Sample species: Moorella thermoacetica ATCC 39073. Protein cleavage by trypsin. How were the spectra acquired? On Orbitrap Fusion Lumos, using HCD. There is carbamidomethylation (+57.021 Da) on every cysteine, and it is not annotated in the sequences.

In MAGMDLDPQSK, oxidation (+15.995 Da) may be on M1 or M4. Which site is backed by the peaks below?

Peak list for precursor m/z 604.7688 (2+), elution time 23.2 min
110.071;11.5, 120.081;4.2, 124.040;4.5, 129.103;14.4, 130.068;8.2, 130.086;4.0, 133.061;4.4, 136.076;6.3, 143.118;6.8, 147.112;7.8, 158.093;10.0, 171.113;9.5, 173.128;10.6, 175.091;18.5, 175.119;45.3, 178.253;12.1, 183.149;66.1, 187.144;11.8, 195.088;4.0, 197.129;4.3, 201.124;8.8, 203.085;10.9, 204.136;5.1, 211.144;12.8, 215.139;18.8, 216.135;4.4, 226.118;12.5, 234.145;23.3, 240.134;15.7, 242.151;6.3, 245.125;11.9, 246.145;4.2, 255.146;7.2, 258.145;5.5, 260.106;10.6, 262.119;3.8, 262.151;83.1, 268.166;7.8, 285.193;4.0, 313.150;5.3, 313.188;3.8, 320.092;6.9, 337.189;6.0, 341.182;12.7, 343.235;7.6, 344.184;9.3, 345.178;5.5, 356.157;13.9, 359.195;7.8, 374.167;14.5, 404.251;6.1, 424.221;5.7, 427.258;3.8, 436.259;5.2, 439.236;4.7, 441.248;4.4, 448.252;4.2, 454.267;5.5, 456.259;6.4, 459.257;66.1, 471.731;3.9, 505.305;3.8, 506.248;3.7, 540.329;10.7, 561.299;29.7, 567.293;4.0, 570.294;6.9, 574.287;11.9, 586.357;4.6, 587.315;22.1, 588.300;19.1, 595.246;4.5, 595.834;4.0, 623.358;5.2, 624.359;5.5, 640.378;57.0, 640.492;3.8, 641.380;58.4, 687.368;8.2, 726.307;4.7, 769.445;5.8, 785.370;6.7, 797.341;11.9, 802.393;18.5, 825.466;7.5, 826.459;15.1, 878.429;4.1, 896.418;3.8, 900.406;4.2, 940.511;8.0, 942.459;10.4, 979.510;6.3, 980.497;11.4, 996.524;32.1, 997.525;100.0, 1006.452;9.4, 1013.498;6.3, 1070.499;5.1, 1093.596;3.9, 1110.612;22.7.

M4 is the modified position, so the peptide reads MAGM[Oxidation]DLDPQSK. The site that agrees with b(2) at 203.085, b(3) at 260.106 and y(9) at 1006.452 is M4 and not M1.

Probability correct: 0.99
Explained peaks: 147.11 y(1), 234.15 y(2), 459.26 y(4), 574.29 y(5), 687.37 y(6), 344.18 y(6) 2+, 802.39 y(7), 1006.45 y(9), 203.09 b(2), 260.11 b(3), 129.10 y(1)-H2O, 130.09 y(1)-NH3, 216.14 y(2)-H2O, 345.18 y(3)-NH3, 441.25 y(4)-H2O, 785.37 y(7)-NH3, 942.46 y(9)-CH4SO, 1013.50 y(10)-CH4SO, 175.09 a(2)